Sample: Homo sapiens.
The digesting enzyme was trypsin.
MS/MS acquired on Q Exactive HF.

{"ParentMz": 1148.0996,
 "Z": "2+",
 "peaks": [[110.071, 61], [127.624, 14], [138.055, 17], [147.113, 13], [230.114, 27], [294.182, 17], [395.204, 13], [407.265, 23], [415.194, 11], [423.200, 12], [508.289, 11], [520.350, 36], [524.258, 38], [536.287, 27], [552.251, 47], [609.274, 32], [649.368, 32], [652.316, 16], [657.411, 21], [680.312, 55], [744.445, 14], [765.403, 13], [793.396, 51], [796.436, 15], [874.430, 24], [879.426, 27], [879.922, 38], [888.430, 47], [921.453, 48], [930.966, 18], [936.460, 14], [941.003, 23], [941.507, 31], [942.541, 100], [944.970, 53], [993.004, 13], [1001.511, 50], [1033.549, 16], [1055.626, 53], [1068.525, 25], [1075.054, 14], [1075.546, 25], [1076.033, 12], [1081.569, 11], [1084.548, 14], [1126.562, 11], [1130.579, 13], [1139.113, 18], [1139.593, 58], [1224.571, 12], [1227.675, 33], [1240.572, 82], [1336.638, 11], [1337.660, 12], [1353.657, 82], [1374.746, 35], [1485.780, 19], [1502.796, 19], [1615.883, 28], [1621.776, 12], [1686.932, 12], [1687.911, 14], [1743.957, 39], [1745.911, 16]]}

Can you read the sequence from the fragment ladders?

The neutral mass is 2294.185 Da for the 2+ precursor at m/z 1148.0996.

y-ion ladder, read starting at the C-terminus, from H2O plus a proton (19.018):
y1 147.113: +128.095 = K
y2 294.182: +147.069 = F
y3 407.265: +113.083 = L/I
y4 520.350: +113.085 = L/I
y5 657.411: +137.061 = H
y6 744.445: +87.034 = S
y8 942.541: +198.096 = a gap, perhaps P + T
y9 1055.626: +113.085 = L/I
y11 1227.675: +172.049 = a gap, perhaps D + G
y12 1374.746: +147.071 = F
y13 1502.796: +128.050 = Q
y14 1615.883: +113.087 = L/I
y15 1686.932: +71.049 = A
y16 1743.957: +57.025 = G
Whole peptide (MH+) minus the last y ion: 551.23 = a gap of unknown composition

b ladder from the N-terminus, baseline proton = 1.007:
b2 230.114: +229.107 = a gap, perhaps Q + T
b4 415.194: +185.080 = a gap, perhaps A + N, or G + Q
b5 552.251: +137.057 = H
b6 609.274: +57.023 = G
b7 680.312: +71.038 = A
b8 793.396: +113.084 = L/I
b9 921.453: +128.057 = Q
b10 1068.525: +147.072 = F
b12 1240.572: +172.047 = a gap, perhaps D + G
b13 1353.657: +113.085 = L/I

Sequence with mass gaps: (229.107 Da)(185.080 Da)HGALQF(172.047 Da)L(198.096 Da)SHLLFK. L = Leu or Ile.

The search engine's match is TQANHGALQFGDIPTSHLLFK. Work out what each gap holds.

229.107: TQ, 229.106 by calculation
185.080: AN, 185.080 by calculation
172.047: GD, 172.048 by calculation
198.096: PT, 198.100 by calculation
Calculated mass 2294.181 Da; observed 2294.185 Da.

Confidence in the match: 0.99
Peaks accounted for:
942.541: y8
1353.657: b13
1240.572: b12
110.071: immonium H
1139.593: p-NH3 2+
680.312: b7
1055.626: y9
944.970: b18 2+
793.396: b8
1001.511: b19 2+
921.453: b9
552.251: b5
888.430: b17 2+
1743.957: y16
879.922: b17-NH3 2+
524.258: a5
520.350: y4
1374.746: y12
1227.675: y11
649.368: internal-PTSHLL
609.274: b6
941.507: y17 2+ M+1
1615.883: y14
879.426: b17-H2O 2+
230.114: b2
536.287: internal-PTSHL
1068.525: b10
1075.546: b20 2+ M+1
407.265: y3
941.003: y17 2+
657.411: y5
1485.780: y13-NH3
1502.796: y13
294.182: y2
652.316: a7
1033.549: y19 2+
1075.054: b20 2+
744.445: y6
936.460: b18-NH3 2+
765.403: a8
147.113: y1
993.004: b19-NH3 2+
423.200: internal-PTSH
1686.932: y15
1621.776: b16-NH3
1336.638: b13-NH3
415.194: b4